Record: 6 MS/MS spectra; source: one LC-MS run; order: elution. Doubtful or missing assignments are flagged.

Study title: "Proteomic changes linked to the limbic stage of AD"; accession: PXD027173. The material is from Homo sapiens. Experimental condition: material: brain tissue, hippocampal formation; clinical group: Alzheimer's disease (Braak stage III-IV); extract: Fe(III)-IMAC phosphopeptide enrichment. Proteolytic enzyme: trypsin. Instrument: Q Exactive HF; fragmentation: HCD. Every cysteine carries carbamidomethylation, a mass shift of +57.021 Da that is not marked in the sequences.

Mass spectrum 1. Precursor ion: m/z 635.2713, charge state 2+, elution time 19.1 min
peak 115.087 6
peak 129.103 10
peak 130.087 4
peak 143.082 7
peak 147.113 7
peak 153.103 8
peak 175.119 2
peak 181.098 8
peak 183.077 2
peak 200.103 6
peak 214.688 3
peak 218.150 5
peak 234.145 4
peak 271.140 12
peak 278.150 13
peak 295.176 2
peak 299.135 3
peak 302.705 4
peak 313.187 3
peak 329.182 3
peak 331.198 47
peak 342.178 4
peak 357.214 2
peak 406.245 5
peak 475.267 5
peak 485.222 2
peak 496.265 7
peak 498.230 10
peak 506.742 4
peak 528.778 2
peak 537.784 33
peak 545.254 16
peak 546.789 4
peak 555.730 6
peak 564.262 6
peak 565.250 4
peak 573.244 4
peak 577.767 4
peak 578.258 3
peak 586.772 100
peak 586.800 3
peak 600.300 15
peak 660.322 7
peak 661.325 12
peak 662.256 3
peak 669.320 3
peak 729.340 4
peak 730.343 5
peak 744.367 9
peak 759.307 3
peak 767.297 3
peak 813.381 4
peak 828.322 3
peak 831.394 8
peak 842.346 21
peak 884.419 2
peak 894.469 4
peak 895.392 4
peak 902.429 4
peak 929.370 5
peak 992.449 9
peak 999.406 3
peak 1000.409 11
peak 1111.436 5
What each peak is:
147.113: y1 +K
218.150: y2 +A
660.322: y6
999.406: y9 +ATS[Phospho]
143.082: b2 +AA
271.140: b3 +Q
342.178: b4 +A
129.103: y1-H2O
130.087: y1-NH3
329.182: y3-H2O
545.254: y5-H2O
729.340: y7-H3PO4
115.087: a2
Suggested sequence: AAQATS[Phospho]PTDEAK
Match probability: 65%
Lower-ranked matches: AAQAT[Phospho]SPTDEAK [35%]
The fragments leave the site open.
Protein's organism: Homo sapiens

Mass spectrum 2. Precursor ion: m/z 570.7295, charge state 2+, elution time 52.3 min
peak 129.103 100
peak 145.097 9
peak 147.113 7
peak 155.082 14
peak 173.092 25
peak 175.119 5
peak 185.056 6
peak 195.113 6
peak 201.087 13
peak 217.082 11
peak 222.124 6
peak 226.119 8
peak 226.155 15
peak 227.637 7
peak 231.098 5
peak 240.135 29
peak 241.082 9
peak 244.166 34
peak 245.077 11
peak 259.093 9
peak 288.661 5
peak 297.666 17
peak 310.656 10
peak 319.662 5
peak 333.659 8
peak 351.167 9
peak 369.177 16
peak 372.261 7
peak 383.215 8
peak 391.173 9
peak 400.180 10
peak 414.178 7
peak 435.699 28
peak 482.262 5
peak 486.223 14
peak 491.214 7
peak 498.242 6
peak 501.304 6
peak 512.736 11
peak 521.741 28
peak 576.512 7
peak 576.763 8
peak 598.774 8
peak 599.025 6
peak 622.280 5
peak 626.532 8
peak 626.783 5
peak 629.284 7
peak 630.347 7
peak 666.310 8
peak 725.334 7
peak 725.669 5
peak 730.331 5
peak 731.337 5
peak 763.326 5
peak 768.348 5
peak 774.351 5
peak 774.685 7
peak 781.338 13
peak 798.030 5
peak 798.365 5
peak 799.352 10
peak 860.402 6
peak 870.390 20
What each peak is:
175.119: y1 +R
383.215: y3 +HA
498.242: y4 +D
629.284: y5 +M
730.331: y6 +T
173.092: b2 +AT
799.352: y7-H3PO4
400.180: y7-H3PO4^2
870.390: y8-H3PO4
435.699: y8-H3PO4^2
486.223: y9-H3PO4^2
155.082: b2-H2O
226.119: b3-H2O
145.097: a2
521.741: p-H3PO4^2
Suggested sequence: ATAS[Phospho]TMDHAR
Match probability: 95%
Lower-ranked matches: none found
Formula: C41H70N15O19PS
Calculated mass: 1139.4431 Da
Protein's organism: Homo sapiens

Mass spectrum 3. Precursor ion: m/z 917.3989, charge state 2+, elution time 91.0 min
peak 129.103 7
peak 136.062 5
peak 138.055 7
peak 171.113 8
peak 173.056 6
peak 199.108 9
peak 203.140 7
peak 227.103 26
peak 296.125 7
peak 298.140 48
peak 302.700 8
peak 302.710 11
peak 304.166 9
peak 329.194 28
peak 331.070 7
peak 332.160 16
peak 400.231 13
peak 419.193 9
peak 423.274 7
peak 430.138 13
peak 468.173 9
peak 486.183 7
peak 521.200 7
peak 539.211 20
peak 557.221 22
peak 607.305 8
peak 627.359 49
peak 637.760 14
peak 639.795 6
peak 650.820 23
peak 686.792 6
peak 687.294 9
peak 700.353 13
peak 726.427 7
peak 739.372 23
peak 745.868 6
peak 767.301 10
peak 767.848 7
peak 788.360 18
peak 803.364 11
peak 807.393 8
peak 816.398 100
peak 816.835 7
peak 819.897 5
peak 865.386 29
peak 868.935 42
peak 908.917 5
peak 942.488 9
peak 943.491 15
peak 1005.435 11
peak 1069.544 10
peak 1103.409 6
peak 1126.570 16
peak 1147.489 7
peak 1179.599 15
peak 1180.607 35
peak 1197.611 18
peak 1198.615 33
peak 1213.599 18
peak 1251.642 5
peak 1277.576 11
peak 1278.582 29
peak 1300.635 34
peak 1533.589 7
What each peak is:
203.140: y2 +AL
942.488: y8
1277.576: y11 +PAS[Phospho]
173.056: b2 +DG
486.183: b5 +SPE
557.221: b6 +A
637.760: b12^2
1179.599: y11-H3PO4
468.173: b5-H2O
539.211: b6-H2O
Suggested sequence: DGSPEAPAS[Phospho]PEREEVAL
Match probability: 85%
Lower-ranked matches: none of these [15%]
Formula: C73H117N20O33P
Calculated mass: 1832.7830 Da
Protein's organism: Homo sapiens

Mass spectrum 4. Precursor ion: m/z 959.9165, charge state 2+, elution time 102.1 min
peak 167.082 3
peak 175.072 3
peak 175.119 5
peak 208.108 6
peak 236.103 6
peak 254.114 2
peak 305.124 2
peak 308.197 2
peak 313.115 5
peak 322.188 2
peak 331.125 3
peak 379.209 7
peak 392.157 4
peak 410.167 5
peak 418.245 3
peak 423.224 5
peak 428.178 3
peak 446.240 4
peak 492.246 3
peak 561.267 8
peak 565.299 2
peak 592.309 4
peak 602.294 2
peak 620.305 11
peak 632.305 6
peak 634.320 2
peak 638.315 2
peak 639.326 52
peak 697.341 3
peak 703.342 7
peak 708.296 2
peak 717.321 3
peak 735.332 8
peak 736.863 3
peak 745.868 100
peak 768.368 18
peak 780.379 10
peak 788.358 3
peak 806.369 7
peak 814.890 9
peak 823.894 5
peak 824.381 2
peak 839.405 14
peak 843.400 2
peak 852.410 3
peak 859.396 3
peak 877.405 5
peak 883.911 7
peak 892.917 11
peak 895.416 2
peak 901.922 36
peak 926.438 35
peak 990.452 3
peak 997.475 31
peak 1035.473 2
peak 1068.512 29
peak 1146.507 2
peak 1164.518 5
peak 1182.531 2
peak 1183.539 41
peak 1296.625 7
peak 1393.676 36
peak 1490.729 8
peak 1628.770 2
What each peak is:
175.119: y1 +R
322.188: y2 +F
379.209: y3 +G
639.326: y5 +PY
768.368: y6 +E
839.405: y7 +A
926.438: y8 +S
997.475: y9 +A
1068.512: y10 +A
1183.539: y11 +D
1296.625: y12 +I
1393.676: y13 +P
697.341: y13^2
1490.729: y14 +P
745.868: y14^2
175.072: b2 +SS
736.863: y14-H2O^2
780.379: y15-H3PO4^2
823.894: y16-H3PO4^2
331.125: b4-H3PO4
428.178: b5-H3PO4
638.315: b7-H3PO4
824.381: b9-H3PO4
895.416: b10-H3PO4
1182.531: b13-H3PO4
308.197: internal-PPI
423.224: internal-PPID
565.299: internal-PPIDAA
Suggested sequence: SSSS[Phospho]PPIDAASAEPYGFR
Match probability: 95%
Lower-ranked matches: none found
Formula: C80H120N21O32P
Calculated mass: 1917.8146 Da
Protein's organism: Homo sapiens

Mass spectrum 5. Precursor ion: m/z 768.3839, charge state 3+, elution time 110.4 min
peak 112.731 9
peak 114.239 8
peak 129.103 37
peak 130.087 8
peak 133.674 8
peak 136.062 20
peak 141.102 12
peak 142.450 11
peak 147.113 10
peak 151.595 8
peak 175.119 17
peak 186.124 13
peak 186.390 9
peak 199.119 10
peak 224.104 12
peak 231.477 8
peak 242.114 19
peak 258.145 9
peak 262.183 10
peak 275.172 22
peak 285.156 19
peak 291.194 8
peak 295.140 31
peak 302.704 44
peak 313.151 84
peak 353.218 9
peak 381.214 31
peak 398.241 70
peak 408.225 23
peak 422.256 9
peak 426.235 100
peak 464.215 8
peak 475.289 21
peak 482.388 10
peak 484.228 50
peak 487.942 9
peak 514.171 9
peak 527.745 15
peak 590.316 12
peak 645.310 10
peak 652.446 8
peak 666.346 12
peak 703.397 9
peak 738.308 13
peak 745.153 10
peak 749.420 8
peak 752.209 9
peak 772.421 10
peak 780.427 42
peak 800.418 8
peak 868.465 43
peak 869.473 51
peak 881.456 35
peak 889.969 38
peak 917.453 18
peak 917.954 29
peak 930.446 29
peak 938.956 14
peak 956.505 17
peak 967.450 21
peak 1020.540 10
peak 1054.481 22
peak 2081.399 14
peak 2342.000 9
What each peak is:
147.113: y1 +K
275.172: y2 +Q
475.289: y4 +SI
590.316: y5 +D
703.397: y6 +I
967.450: y8 +PS[Phospho]
484.228: y8^2
1054.481: y9 +S
527.745: y9^2
242.114: b3 +SGP
313.151: b4 +A
426.235: b5 +L
1020.540: b11
129.103: y1-H2O
130.087: y1-NH3
258.145: y2-NH3
772.421: y7-H3PO4
869.473: y8-H3PO4
956.505: y9-H3PO4
224.104: b3-H2O
295.140: b4-H2O
408.225: b5-H2O
285.156: a4
398.241: a5
Suggested sequence: SGPALPPEGTLARSPS[Phospho]IDSIQK picked at isotope +2
Match probability: 85%
Lower-ranked matches: none of these [15%]
Formula: C96H162N27O36P
Calculated mass: 2300.1413 Da
Protein's organism: Homo sapiens

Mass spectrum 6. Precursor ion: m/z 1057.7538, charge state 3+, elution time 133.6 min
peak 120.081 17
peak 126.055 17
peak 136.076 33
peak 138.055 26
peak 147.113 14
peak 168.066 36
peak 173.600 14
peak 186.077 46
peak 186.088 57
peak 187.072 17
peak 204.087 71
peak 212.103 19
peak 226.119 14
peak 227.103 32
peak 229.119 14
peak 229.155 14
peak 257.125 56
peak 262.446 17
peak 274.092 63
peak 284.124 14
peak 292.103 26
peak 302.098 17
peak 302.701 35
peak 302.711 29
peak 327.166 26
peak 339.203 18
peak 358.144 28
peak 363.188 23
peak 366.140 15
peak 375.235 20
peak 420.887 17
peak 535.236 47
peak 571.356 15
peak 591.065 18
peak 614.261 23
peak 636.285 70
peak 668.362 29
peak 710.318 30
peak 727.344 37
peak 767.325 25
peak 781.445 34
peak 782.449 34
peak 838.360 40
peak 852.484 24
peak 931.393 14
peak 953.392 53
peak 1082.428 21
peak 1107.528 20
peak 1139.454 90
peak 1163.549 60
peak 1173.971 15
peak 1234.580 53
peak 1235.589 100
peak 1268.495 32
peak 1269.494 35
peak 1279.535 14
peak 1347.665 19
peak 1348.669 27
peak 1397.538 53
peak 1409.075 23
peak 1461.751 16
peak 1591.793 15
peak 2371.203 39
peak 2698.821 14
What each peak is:
147.113: y1 +K
363.188: y3 +TD
535.236: y5 +GD
636.285: y6 +T
767.325: y7 +M
838.360: y8 +A
953.392: y9 +D
1082.428: y10 +E
1139.454: y11 +G
1268.495: y12 +E
1397.538: y13 +E
186.088: b2 +AN
257.125: b3 +A
614.261: b6 +PEM
727.344: b7 +L
1269.494: y23-H2O^2
710.318: b7-NH3
302.098: internal-DGE
358.144: internal-PEM
136.076: immonium Y
Suggested sequence: ANAPEMLSDGEYIS[Phospho]DVEEGEDAMTGDTDK picked at isotope +2
Match probability: 70%
Lower-ranked matches: ANAPEMLS[Phospho]DGEYISDVEEGEDAMTGDTDK picked at isotope +2 [15%]; ANAPEMLSDGEY[Phospho]ISDVEEGEDAMTGDTDK picked at isotope +2 [10%]
The fragments leave the site open.
Protein's organism: Homo sapiens